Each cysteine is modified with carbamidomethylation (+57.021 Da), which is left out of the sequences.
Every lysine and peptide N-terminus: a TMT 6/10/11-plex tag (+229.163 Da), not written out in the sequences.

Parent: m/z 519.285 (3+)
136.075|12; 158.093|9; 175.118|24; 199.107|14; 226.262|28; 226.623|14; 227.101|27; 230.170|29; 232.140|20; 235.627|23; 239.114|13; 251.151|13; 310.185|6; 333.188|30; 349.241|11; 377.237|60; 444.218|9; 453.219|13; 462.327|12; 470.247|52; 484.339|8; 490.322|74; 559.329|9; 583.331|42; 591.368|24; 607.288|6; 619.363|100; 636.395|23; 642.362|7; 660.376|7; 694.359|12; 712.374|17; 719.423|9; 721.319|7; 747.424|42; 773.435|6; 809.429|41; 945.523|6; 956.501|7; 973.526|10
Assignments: 175.118: y1, 232.140: y2, 333.188: y3, 470.247: y4, 235.627: y4 2+, 583.331: y5, 712.374: y6, 809.429: y7, 377.237: b1, 490.322: b2, 619.363: b3, 747.424: b4, 973.526: b6, 158.093: y1-NH3, 453.219: y4-NH3, 226.623: y4-H2O 2+, 694.359: y6-H2O, 349.241: a1, 462.327: a2, 591.368: a3, 719.423: a4, 945.523: a6, 199.107: int. PE-CO, 227.101: int. PE, 239.114: int. HT, 251.151: int. IH, 230.170: tag ion
Putative peptide: FLEQPEIHTGR
Confidence in the match: 99%
Calculated mass: 1554.8357 Da
Bond coverage: 10 of 10
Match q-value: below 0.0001
Taxon: Homo sapiens
Neutral mass: 1554.833 Da

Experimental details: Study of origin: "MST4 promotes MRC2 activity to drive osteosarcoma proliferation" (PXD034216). The sample originates from Homo sapiens. Proteolysis: trypsin. Setup: Orbitrap Fusion, HCD.